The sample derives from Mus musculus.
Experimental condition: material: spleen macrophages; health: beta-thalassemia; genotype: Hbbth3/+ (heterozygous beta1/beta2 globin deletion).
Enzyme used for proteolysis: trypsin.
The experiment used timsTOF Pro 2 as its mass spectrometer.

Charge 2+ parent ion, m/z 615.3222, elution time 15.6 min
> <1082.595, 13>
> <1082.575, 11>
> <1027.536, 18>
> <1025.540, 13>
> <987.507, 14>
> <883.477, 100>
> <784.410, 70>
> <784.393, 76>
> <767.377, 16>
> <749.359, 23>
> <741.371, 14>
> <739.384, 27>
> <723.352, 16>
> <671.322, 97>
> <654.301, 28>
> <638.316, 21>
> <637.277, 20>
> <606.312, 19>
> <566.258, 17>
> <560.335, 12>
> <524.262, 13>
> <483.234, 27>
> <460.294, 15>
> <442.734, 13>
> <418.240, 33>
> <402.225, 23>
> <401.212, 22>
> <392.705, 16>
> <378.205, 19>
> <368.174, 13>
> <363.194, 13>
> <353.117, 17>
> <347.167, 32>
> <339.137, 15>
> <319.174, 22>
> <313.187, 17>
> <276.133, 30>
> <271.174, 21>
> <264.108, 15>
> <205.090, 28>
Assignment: FGAAVLGNHTSR
Estimated confidence: confident, 99%
Runners-up: none found
Modifications: none; Monoisotopic mass: 1228.6313 Da; Explained intensity: 48%; Cleavages seen: 7 of 11; Protein: FK506-binding protein 15 (Fkbp15, Q6P9Q6); Taxon: Mus musculus; Precursor neutral mass: 1228.630 Da; Order not shown by the fragments: G7-H9, T10-R12
Annotated peaks:
- y3, 363.194
- y6, 671.322
- y7, 784.410
- y7++, 392.705
- y8, 883.477
- y10, 1025.540
- y11, 1082.575
- b3, 276.133
- b4, 347.167
- y4-NH3, 483.234
- y6-NH3, 654.301
- y7-NH3, 767.377
- a4, 319.174
- parent-H2O++, 606.312